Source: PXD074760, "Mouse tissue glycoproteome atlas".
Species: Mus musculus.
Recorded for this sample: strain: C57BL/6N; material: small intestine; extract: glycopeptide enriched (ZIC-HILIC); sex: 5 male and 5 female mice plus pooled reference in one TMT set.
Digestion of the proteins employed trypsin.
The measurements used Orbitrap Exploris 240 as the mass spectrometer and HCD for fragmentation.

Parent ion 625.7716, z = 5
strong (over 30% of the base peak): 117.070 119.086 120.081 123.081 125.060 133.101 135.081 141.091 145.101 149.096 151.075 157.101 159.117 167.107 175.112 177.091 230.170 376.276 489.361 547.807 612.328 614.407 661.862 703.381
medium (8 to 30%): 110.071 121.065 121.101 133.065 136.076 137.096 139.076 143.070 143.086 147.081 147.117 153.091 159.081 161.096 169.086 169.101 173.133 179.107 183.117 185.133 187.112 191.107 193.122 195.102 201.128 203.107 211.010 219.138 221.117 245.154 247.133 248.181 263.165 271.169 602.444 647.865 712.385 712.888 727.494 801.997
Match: (tmt)-SALILHDDEVTVTEDK(tmt)INALIK(tmt)
Match probability: 90%
Other possibilities: none close
PTMs: a TMT 6/10/11-plex tag on the N-terminus, a TMT 6/10/11-plex tag on K16 and a TMT 6/10/11-plex tag on K22 | Error: +6.9 ppm | Matched intensity: 32% | Cleavages seen: 10 of 21 | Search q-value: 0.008 | Source protein: Large ribosomal subunit protein P1 (Rplp1, P47955) | Location: 12-33 | Species: Mus musculus | Neutral mass: 3123.822 Da | Cleavage: one end was not made by the enzyme | Residues the ladder does not order: S1-I4, H6-D8, T13-A19
Peak annotations:
110.071 immonium H
230.170 whole tag
376.276 y_1
489.361 y_2
547.807 b_8^2
602.444 y_3
612.328 b_9^2
614.407 b_4
661.862 b_10^2
703.381 b_11-H2O^2
712.385 b_11^2
712.888 b_11^2+i
727.494 b_5
801.997 y_10^2